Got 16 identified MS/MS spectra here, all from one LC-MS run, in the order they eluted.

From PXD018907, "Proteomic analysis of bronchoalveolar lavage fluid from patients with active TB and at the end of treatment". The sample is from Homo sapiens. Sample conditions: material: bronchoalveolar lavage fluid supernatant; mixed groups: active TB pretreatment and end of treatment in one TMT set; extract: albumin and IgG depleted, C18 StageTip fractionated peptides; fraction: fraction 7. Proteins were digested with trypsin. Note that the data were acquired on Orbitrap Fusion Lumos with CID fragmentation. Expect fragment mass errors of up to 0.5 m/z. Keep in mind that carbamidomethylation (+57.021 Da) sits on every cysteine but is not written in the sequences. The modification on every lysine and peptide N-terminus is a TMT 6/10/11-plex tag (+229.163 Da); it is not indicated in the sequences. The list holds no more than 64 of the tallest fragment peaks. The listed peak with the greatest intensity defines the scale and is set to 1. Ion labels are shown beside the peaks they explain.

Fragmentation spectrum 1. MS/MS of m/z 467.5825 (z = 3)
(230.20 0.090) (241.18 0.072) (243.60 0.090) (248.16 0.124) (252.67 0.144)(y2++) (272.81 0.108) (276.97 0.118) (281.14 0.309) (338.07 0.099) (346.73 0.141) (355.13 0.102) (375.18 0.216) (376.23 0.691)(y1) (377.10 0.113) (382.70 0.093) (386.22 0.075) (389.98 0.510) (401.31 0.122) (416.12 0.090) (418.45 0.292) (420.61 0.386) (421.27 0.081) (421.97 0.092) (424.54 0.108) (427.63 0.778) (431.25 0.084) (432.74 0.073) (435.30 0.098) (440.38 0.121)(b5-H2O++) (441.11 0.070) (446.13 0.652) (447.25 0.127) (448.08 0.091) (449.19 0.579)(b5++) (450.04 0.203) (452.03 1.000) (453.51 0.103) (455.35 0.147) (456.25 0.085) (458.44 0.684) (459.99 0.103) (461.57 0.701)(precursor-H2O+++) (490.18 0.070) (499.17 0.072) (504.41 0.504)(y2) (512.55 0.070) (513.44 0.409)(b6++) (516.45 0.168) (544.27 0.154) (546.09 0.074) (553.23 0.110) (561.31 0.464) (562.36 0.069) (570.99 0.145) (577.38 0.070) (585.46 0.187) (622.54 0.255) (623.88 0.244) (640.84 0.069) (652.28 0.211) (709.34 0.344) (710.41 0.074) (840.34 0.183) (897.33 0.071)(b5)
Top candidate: M[+15.9949]M[+15.9949]PEFQK
ID confidence: fairly confident
Runners-up: -
Error: +0.8 ppm
Taxon: Homo sapiens
Neutral mass: 1399.726 Da
Order not fixed by the main ion series: M1-F5

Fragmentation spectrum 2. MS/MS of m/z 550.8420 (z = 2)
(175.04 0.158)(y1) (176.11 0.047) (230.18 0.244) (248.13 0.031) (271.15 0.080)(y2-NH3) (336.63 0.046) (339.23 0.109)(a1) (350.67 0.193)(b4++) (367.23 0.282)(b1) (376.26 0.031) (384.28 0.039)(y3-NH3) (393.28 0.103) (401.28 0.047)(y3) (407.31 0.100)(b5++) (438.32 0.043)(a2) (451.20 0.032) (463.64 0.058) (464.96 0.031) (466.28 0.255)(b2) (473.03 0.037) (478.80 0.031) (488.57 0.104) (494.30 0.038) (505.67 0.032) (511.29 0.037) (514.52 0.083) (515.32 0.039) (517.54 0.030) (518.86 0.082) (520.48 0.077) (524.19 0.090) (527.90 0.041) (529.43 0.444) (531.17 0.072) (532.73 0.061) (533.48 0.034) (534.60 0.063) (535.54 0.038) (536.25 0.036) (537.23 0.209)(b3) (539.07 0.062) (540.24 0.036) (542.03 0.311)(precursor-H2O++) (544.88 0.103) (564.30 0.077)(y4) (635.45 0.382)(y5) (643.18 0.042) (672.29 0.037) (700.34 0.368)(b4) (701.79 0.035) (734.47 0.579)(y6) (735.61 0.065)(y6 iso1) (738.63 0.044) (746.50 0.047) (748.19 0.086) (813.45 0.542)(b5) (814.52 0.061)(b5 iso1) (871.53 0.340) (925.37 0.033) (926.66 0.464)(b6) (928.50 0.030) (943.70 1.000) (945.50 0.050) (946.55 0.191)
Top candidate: HVAYIIR
ID confidence: confident
Runners-up: -
Error: -1.0 ppm
Neutral mass: 1099.669 Da
Order not fixed by the main ion series: none

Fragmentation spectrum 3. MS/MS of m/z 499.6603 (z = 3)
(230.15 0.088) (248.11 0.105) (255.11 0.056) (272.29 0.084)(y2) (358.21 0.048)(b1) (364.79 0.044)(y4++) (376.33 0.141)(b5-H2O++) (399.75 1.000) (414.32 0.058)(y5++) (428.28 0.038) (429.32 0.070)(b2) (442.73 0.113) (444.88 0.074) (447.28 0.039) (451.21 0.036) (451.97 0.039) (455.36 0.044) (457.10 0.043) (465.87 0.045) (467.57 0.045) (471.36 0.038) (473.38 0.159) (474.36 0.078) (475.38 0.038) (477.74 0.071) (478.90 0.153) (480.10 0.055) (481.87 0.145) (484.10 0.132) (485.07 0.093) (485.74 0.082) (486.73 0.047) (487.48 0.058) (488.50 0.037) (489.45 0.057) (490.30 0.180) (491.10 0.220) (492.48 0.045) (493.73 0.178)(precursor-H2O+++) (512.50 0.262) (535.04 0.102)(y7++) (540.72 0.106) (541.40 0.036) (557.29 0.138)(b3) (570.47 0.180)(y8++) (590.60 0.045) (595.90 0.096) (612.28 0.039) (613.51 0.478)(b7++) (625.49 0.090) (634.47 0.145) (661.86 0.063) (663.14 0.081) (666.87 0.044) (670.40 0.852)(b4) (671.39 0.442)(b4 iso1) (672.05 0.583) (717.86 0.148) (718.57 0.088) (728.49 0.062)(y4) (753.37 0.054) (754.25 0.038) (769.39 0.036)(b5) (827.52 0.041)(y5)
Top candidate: QAQIVVKPR
ID confidence: confident
Runners-up: -
Error: -0.9 ppm
Taxon: Homo sapiens
Neutral mass: 1495.959 Da
Order not fixed by the main ion series: V6-K7, P8-R9

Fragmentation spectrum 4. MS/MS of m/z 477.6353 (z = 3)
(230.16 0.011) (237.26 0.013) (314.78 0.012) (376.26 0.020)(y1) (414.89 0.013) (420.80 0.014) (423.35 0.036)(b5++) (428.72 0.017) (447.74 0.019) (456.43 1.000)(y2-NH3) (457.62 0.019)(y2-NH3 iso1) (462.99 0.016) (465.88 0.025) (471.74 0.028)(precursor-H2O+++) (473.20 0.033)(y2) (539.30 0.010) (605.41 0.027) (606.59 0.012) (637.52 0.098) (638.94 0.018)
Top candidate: RIQAM[+15.9949]IPK
ID confidence: fairly confident
Runners-up: -
Error: -0.3 ppm
Taxon: Homo sapiens
Neutral mass: 1429.884 Da
Order not fixed by the main ion series: R1-M5

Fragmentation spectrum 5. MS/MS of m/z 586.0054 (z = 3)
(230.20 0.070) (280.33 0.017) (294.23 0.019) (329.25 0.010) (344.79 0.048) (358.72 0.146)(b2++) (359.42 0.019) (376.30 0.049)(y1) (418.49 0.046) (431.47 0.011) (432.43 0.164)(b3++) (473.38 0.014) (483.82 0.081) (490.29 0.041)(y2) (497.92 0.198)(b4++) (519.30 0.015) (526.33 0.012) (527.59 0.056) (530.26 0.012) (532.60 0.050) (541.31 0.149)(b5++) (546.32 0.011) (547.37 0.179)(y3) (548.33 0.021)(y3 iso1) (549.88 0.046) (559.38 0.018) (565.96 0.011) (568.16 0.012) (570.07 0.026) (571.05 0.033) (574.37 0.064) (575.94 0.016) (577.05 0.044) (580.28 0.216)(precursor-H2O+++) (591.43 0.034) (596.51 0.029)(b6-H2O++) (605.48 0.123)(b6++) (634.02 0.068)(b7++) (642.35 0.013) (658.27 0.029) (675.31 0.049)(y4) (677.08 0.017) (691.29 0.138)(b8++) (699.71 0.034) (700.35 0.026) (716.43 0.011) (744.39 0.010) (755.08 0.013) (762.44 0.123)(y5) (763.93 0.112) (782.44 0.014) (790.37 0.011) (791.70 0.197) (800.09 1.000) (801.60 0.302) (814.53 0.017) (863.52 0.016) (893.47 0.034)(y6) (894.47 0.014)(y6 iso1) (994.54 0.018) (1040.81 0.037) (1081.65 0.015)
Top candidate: KEFMSQGNK
ID confidence: confident
Runners-up: -
Error: -0.8 ppm
Taxon: Homo sapiens
Neutral mass: 1754.994 Da
Order not fixed by the main ion series: K1-E2

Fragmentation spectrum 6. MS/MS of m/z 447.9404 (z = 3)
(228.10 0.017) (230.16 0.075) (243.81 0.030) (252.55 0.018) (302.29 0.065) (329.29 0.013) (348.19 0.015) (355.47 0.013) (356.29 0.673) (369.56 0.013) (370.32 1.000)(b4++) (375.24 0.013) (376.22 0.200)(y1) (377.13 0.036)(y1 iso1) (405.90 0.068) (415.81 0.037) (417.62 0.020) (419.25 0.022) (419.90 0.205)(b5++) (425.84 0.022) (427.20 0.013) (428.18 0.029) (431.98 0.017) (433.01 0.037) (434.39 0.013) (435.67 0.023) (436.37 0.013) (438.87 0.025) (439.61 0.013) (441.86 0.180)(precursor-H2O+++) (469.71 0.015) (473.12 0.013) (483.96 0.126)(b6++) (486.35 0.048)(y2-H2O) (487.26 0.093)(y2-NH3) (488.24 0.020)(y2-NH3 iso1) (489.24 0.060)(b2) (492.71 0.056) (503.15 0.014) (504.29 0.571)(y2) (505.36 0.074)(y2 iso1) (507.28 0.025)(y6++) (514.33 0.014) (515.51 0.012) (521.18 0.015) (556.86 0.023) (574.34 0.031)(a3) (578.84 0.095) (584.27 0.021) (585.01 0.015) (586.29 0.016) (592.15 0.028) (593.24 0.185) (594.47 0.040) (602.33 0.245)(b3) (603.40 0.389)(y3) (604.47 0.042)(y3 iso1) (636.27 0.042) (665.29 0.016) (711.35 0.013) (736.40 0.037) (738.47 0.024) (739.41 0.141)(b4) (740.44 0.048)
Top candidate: VCLHVQK
ID confidence: confident
Runners-up: -
Error: -0.8 ppm
Taxon: Homo sapiens
Neutral mass: 1340.799 Da
Order not fixed by the main ion series: none

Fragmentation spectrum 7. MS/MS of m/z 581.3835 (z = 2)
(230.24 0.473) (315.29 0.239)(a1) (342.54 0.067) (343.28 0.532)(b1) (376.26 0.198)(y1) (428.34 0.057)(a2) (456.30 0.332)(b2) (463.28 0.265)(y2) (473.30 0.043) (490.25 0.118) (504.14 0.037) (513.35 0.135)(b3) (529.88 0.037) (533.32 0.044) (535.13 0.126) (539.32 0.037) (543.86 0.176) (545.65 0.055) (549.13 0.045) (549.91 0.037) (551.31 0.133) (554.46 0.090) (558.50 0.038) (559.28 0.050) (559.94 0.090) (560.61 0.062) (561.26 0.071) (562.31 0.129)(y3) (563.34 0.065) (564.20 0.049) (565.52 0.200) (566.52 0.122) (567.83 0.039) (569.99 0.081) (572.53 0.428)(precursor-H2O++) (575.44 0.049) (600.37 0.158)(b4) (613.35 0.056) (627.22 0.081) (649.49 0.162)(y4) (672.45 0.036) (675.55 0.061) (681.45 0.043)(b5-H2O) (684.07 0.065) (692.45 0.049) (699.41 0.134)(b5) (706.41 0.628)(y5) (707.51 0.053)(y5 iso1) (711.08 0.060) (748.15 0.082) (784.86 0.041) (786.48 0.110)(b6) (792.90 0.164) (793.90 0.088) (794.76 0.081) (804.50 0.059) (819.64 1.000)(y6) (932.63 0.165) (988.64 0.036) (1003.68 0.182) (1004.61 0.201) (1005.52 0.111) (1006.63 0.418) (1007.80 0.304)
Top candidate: IIGSVSK
ID confidence: confident
Runners-up: -
Error: -0.9 ppm
Taxon: Homo sapiens
Neutral mass: 1160.752 Da
Order not fixed by the main ion series: none

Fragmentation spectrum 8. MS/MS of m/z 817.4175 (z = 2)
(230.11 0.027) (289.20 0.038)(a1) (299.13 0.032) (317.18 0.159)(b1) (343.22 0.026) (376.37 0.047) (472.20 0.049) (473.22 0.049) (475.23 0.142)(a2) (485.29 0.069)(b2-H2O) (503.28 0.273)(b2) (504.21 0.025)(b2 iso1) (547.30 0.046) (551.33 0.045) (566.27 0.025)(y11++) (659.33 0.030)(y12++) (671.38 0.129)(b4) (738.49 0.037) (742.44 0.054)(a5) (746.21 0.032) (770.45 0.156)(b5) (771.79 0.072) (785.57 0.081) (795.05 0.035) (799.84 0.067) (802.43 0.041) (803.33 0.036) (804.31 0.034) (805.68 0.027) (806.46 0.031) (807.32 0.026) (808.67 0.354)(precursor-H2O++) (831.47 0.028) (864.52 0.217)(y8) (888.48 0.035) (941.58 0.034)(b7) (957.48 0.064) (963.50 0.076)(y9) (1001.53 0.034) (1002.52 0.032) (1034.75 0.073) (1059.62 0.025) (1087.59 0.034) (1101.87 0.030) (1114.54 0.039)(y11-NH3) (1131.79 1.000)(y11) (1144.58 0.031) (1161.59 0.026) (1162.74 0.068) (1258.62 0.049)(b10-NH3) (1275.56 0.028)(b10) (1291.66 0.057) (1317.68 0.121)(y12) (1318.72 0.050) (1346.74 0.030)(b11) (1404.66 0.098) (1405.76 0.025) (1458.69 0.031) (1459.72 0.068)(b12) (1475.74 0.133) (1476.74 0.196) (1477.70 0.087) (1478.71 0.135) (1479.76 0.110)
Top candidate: SWPAVGNCSSALR
ID confidence: confident
Runners-up: -
Error: -2.5 ppm
Taxon: Homo sapiens
Neutral mass: 1632.820 Da
Order not fixed by the main ion series: P3-A4, G6-N7, C8-S10

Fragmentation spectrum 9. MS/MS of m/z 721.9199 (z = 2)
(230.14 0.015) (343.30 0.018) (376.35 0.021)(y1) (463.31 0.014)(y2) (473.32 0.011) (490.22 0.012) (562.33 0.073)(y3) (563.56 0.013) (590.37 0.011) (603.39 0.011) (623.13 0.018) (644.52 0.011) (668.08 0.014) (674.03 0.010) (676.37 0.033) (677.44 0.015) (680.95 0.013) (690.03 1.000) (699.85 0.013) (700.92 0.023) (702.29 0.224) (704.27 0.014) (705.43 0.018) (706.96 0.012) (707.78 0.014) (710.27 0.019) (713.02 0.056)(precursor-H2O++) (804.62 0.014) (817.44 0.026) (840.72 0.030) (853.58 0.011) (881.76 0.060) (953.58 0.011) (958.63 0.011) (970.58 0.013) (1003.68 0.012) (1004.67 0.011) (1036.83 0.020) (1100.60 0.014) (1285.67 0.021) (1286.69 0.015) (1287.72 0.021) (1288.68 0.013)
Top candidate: LM[+15.9949]IYDVSK
ID confidence: fairly confident
Runners-up: -
Error: -0.3 ppm
Taxon: Homo sapiens
Neutral mass: 1441.825 Da
Order not fixed by the main ion series: L1-D5

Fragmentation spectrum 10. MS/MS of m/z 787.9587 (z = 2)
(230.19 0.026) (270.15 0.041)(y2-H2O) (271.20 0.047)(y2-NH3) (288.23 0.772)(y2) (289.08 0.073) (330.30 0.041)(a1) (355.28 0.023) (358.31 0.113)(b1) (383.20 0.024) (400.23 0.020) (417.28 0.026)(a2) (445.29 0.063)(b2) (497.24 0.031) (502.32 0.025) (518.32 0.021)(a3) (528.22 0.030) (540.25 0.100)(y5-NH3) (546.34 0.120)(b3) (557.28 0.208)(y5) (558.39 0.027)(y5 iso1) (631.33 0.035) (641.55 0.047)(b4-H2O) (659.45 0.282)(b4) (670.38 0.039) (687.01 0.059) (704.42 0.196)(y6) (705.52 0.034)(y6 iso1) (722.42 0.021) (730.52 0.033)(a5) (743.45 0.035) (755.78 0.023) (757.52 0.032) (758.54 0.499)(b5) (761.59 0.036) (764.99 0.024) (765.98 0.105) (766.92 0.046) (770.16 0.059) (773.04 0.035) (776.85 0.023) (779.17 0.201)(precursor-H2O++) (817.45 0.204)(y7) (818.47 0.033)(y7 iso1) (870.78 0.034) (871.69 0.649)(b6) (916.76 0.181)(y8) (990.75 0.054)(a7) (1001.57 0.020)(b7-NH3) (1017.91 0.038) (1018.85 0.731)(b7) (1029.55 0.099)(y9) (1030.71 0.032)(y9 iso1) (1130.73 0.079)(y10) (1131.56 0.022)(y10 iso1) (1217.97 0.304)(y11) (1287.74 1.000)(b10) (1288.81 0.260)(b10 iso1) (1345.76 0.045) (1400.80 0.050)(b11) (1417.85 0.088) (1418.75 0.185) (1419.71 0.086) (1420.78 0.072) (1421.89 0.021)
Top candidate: QSTLVLFPGDLR
ID confidence: confident
Runners-up: -
Error: -0.1 ppm
Taxon: Homo sapiens
Neutral mass: 1573.903 Da
Order not fixed by the main ion series: P8-D10

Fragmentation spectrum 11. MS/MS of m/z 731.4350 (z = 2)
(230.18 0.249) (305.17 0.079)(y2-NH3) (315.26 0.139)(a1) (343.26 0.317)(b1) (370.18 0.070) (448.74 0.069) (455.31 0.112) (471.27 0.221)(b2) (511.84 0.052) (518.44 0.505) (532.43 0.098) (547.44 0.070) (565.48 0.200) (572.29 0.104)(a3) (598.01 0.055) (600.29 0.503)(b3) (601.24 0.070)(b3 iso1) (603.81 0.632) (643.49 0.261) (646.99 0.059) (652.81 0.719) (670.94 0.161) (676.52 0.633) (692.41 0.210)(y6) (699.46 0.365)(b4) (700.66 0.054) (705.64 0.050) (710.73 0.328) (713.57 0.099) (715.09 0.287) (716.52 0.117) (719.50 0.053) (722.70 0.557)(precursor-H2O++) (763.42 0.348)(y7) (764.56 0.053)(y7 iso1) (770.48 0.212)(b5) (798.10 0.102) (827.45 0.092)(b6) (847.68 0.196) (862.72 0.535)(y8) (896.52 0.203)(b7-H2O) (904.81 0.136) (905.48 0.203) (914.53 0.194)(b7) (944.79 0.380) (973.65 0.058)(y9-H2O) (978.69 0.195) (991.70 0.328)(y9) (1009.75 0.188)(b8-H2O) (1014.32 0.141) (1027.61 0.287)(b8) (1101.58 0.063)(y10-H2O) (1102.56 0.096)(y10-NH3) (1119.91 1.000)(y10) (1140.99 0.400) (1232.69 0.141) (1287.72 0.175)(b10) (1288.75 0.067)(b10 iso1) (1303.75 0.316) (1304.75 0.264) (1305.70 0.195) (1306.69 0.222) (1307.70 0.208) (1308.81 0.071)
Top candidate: IQEVAGSLIFR
ID confidence: confident
Runners-up: -
Error: +0.0 ppm
Taxon: Homo sapiens
Neutral mass: 1460.855 Da
Order not fixed by the main ion series: I9-F10

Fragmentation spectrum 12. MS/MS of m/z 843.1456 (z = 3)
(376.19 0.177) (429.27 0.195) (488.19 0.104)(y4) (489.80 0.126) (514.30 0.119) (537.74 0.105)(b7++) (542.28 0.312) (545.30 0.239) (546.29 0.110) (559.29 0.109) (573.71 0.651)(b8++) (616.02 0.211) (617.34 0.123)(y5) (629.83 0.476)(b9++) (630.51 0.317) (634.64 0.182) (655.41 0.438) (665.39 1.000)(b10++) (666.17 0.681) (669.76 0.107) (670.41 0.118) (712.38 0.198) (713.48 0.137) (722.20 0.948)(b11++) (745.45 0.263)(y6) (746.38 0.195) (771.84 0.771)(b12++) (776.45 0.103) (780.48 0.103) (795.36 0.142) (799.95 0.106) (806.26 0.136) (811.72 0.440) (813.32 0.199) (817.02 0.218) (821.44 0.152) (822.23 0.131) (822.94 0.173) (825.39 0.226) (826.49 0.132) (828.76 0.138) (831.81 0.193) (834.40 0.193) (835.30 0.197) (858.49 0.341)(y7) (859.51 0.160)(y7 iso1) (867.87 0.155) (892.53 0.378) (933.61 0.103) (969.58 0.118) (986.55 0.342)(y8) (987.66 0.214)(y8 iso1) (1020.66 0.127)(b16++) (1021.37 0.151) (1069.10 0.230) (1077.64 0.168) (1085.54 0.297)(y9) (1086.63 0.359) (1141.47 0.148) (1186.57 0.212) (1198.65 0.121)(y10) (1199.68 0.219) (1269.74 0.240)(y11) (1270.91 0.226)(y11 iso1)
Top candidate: FRDNTPNAIAIVQLQELSLR
ID confidence: confident
Runners-up: -
Error: +1.1 ppm
Taxon: Homo sapiens
Neutral mass: 2526.415 Da
Order not fixed by the main ion series: F1-N7, L17-R20

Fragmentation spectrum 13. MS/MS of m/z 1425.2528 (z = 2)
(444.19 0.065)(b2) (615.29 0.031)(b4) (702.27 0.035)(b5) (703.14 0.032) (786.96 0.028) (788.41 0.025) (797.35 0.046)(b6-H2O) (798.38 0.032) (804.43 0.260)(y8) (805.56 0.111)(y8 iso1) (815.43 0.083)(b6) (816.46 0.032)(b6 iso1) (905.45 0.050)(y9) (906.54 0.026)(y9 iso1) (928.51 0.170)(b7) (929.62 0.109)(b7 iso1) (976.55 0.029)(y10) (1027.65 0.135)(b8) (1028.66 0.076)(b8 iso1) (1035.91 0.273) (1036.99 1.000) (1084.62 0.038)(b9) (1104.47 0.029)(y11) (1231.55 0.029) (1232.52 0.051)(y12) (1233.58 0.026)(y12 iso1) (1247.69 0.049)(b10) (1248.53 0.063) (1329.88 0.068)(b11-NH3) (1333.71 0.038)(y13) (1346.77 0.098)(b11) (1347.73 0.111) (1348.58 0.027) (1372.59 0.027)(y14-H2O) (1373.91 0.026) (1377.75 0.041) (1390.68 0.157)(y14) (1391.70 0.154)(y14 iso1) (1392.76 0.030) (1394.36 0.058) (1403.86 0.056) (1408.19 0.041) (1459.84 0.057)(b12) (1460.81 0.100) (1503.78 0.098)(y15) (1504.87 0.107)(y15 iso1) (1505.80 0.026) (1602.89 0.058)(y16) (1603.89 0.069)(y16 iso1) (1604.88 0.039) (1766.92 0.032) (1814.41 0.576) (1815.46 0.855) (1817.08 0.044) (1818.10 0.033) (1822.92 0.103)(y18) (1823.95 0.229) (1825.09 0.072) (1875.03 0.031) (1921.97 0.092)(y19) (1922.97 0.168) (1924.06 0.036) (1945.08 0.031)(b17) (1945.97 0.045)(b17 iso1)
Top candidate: VDGNSLIVGYVIGTQQATPGPAYSGR
ID confidence: confident
Runners-up: -
Error: -0.4 ppm
Taxon: Homo sapiens
Neutral mass: 2848.491 Da
Order not fixed by the main ion series: V1-D2, G3-N4, P19-R26

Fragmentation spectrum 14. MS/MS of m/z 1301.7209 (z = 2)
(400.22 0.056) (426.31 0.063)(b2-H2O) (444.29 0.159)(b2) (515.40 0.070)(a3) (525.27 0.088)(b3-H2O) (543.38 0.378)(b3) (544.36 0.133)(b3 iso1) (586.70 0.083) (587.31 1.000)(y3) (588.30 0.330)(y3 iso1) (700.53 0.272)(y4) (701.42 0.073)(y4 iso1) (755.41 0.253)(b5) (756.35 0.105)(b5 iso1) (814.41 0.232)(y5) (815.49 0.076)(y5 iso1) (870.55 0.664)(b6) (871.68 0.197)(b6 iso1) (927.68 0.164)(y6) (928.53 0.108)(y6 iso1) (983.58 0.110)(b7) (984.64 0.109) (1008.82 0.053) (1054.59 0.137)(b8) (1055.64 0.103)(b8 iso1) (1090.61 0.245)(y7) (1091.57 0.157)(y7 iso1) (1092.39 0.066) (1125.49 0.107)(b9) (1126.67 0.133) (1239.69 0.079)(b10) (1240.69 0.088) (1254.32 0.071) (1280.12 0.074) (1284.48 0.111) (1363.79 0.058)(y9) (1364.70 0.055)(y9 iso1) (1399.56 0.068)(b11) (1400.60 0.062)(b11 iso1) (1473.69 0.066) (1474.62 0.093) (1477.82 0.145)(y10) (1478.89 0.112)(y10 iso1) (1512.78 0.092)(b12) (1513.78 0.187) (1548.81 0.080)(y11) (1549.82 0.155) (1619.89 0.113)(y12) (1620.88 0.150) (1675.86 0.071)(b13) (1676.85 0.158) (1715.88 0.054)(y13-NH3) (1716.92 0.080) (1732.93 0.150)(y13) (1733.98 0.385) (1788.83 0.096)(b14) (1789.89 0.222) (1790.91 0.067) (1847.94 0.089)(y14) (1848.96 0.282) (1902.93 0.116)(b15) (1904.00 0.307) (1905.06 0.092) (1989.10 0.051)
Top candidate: LTVPDDIAANCIYLNIPNK
ID confidence: confident
Runners-up: -
Error: +1.2 ppm
Taxon: Homo sapiens
Neutral mass: 2601.427 Da
Order not fixed by the main ion series: L1-T2, P4-D5, P17-K19

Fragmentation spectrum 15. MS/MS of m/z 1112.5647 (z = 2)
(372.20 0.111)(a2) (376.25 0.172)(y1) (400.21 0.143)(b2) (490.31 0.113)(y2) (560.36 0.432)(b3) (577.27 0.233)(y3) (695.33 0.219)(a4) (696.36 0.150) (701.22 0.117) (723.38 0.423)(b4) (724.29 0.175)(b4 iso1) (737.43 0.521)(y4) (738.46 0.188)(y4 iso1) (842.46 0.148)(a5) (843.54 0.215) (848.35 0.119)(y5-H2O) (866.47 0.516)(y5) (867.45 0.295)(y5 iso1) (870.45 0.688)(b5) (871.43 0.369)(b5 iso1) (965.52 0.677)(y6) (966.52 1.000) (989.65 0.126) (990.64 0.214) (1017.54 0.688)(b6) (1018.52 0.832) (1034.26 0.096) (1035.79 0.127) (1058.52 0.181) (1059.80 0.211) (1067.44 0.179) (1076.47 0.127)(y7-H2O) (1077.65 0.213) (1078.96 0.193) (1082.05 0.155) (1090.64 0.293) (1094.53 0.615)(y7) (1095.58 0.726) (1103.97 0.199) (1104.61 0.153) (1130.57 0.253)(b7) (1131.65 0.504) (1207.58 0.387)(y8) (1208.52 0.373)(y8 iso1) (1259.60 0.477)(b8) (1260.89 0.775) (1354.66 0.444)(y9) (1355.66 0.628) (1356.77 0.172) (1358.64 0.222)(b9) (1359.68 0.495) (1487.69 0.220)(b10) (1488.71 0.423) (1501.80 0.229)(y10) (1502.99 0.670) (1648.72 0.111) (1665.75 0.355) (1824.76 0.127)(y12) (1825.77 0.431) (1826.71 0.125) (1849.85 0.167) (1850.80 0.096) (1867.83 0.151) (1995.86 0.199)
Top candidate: GICYFFIEVECSNK
ID confidence: confident
Runners-up: -
Error: +1.7 ppm
Taxon: Homo sapiens
Neutral mass: 2223.115 Da
Order not fixed by the main ion series: G1-I2

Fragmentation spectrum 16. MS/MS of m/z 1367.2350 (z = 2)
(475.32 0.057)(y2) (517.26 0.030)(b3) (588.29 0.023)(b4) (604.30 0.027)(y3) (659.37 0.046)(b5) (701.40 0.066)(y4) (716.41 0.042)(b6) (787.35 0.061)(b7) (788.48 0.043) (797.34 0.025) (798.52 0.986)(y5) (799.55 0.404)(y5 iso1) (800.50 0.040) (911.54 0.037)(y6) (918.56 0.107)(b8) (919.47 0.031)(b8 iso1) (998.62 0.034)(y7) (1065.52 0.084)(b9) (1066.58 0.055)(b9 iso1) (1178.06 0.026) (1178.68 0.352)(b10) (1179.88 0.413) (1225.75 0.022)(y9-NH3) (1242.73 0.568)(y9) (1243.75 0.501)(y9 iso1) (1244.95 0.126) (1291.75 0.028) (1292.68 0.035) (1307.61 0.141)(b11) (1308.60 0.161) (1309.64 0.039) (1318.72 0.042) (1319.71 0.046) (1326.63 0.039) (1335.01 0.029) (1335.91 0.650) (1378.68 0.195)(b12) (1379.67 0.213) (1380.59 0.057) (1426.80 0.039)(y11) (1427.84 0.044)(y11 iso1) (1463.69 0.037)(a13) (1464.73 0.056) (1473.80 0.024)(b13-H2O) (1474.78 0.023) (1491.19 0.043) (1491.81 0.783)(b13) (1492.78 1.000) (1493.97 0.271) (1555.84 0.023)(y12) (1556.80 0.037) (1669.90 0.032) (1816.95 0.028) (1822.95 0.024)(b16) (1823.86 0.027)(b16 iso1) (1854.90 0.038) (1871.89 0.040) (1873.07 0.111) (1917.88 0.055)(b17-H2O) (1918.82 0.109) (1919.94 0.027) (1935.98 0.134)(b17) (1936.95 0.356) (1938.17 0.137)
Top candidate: GTEAAGAMFLEAIPM[+15.9949]SIPPEVK
ID confidence: confident
Runners-up: -
Error: +0.7 ppm
Taxon: Homo sapiens
Neutral mass: 2732.455 Da
Order not fixed by the main ion series: G1-E3, P14-M15, V21-K22